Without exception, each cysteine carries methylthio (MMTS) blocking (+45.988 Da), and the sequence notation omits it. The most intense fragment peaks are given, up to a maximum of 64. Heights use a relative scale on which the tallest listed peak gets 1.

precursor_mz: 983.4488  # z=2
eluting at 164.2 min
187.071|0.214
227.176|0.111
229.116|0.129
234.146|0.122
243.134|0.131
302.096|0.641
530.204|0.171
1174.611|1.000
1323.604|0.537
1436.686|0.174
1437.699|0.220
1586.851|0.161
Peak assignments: b2 = 187.071; int VE = 229.116; y2 = 234.146; int EL = 243.134; b3 = 302.096; b5 = 530.204; y11 = 1174.611; y12 = 1323.604; y13 = 1436.686; y13+i = 1437.699
Call: DADVELCPGSVIQDLMSK
Estimated probability: 0.90
PTMs: only the fixed ones; Formula: C81H136N20O30S3; Calculated monoisotopic mass: 1964.8893 Da; Share of listed intensity explained: 92%; From protein: Mannan polymerase I complex VAN1 subunit (VAN1, P23642); Residues: 361-378

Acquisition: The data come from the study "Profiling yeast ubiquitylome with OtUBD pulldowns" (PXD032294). Derived from Saccharomyces cerevisiae. The sample: material: whole cell lysate, affinity pulldown eluate; medium: YPD; time: mid-exponential phase. Proteins were proteolysed with trypsin. The instrument used was Q Exactive.